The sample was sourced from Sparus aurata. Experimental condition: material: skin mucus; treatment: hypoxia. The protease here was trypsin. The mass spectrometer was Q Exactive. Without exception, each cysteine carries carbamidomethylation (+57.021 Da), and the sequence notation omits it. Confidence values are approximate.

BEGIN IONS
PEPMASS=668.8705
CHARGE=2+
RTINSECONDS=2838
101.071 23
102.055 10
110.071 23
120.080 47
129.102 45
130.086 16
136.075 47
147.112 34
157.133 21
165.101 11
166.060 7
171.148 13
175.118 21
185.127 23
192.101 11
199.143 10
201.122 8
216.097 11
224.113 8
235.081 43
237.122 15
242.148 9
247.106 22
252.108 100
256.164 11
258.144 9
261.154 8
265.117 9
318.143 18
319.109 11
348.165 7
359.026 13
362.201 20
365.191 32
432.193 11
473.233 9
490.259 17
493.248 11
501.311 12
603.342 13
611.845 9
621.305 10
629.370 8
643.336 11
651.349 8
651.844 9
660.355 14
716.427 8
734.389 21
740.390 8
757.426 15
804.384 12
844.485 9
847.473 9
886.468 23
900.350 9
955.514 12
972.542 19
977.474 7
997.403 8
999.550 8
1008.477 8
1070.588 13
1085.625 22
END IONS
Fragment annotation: b2 (252.108); y1-H2O (129.102); b2-NH3 (235.081); y1 (147.112); b3 (365.191); Q immonium (101.071); H immonium (110.071); y9 (1085.625); b6 (734.389); y3 (362.201); y8 (972.542); y4 (490.259); y1-NH3 (130.086); parent-NH3²⁺ (660.355); y5 (603.342); y8-NH3 (955.514); b4 (493.248); int QS (216.097); b5 (621.305); y4-NH3 (473.233); b7 (847.473); y10²⁺ (611.845); y7 (844.485); y2-NH3 (258.144); int IQ (242.148); a2 (224.113); y6 (716.427); b3-NH3 (348.165)
Best hit: NHIQQLIQSQK 0.99
Calculated monoisotopic mass: 1335.7259 Da; Precursor error: +0.4 ppm; Cleavages seen: 9 of 10; Protein match: Rapunzel 4 (rpz4, A0A671W923); Residues: 325-335; Protein's organism: Sparus aurata; Precursor neutral mass: 1335.726 Da; Order not shown by the fragments: S9-Q10